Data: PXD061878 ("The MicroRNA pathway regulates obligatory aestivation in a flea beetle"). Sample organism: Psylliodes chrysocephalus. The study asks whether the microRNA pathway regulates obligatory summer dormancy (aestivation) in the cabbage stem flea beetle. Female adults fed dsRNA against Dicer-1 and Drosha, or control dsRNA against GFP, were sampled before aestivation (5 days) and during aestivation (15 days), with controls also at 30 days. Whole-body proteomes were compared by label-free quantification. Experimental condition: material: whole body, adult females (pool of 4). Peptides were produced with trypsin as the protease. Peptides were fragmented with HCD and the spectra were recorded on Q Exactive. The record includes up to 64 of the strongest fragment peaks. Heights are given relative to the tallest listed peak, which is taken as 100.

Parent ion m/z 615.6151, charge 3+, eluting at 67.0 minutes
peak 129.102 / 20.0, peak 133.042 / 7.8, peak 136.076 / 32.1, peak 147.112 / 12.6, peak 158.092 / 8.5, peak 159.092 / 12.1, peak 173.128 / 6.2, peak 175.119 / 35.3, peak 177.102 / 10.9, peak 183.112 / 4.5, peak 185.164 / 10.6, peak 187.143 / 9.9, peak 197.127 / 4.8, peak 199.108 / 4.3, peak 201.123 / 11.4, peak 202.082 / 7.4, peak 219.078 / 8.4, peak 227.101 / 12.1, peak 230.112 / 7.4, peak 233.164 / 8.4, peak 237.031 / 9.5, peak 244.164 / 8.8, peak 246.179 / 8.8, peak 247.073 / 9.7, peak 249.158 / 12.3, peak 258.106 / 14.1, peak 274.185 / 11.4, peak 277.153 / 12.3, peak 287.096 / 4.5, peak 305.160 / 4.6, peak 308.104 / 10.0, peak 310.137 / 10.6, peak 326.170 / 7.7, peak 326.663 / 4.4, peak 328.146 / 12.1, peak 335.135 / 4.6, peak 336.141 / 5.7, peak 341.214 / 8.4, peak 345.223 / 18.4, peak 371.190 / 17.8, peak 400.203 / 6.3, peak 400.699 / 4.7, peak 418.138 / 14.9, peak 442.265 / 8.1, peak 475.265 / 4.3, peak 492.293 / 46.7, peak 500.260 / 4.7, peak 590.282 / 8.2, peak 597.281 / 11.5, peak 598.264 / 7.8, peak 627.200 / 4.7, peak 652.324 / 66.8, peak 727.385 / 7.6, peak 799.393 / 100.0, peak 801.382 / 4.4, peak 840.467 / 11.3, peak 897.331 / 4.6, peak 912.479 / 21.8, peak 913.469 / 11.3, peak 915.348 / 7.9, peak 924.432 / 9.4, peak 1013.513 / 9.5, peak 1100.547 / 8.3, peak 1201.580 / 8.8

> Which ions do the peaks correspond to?
175.119 [y_1] | 274.185 [y_2] | 345.223 [y_3] | 492.293 [y_4] | 652.324 [y_5] | 326.663 [y_5^2] | 799.393 [y_6] | 400.203 [y_6^2] | 912.479 [y_7] | 1013.513 [y_8] | 1100.547 [y_9] | 1201.580 [y_10] | 247.073 [b_2] | 418.138 [b_4] | 158.092 [y_1-NH3] | 475.265 [y_4-NH3] | 627.200 [b_6-NH3] | 915.348 [b_9-H2O] | 219.078 [a_2] | 199.108 [internal PE-CO] | 227.101 [internal PE] | 287.096 [internal DGN] | 308.104 [internal FC(+57.02)] | 310.137 [internal PET-H2O] | 328.146 [internal PET] | 133.042 [Imm-C(cam)]

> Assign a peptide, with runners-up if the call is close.
  MDGNPETSTLFC(+57.02)FAVR	0.99